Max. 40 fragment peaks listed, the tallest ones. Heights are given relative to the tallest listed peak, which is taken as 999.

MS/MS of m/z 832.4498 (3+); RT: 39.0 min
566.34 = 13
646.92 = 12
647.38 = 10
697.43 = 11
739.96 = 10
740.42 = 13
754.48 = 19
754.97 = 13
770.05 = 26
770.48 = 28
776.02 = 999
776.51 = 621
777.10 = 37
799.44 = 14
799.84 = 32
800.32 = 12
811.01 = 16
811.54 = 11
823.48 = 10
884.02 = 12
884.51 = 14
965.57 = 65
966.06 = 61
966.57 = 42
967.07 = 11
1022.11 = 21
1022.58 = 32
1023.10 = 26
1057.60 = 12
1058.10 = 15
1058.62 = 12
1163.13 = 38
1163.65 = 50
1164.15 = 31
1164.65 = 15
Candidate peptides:
1) VAPNAIYM[+15.9949]LITNPVDIATHVAQK, very likely, 90%
Modifications: oxidation on M8; Chemical formula: C112H183N29O33S; Calculated mass: 2494.3254 Da; Precursor mass error: +0.9 ppm; Matched intensity: 45%; Cleavages seen: 2 of 22; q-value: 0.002; Protein: L-lactate dehydrogenase 2 (ldh2, P0CW93); Taxon: Bifidobacterium longum; Stretches of unproven order: V1-A2, P3-A5, I6-K23
Assignments:
566.34 = 13 [unassigned]
646.92 = 12 [unassigned]
647.38 = 10 [unassigned]
697.43 = 11 [unassigned]
739.96 = 10 [unassigned]
740.42 = 13 [unassigned]
754.48 = 19 [unassigned]
754.97 = 13 [unassigned]
770.05 = 26 [unassigned]
770.48 = 28 [unassigned]
776.02 = 999 [y21³⁺]
776.51 = 621 [unassigned]
777.10 = 37 [unassigned]
799.44 = 14 [unassigned]
799.84 = 32 [unassigned]
800.32 = 12 [unassigned]
811.01 = 16 [unassigned]
811.54 = 11 [unassigned]
823.48 = 10 [unassigned]
884.02 = 12 [unassigned]
884.51 = 14 [unassigned]
965.57 = 65 [unassigned]
966.06 = 61 [unassigned]
966.57 = 42 [unassigned]
967.07 = 11 [unassigned]
1022.11 = 21 [y18²⁺]
1022.58 = 32 [unassigned]
1023.10 = 26 [unassigned]
1057.60 = 12 [unassigned]
1058.10 = 15 [unassigned]
1058.62 = 12 [unassigned]
1163.13 = 38 [y21²⁺]
1163.65 = 50 [unassigned]
1164.15 = 31 [unassigned]
1164.65 = 15 [unassigned]

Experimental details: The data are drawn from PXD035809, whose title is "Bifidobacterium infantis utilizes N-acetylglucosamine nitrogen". Species in the dataset: Bifidobacterium longum subsp. infantis and Bifidobacterium longum subsp. infantis ATCC 15697 = JCM 1222 = DSM 20088. The sample: strain: ATCC 15697 (UMA 272); material: cells; medium: modified MRS with L-cysteine 0.03% only; time: mid-exponential phase. enzyme=trypsin. These spectra were measured on Orbitrap Fusion. The fragment scans are low resolution (about ±0.5 m/z).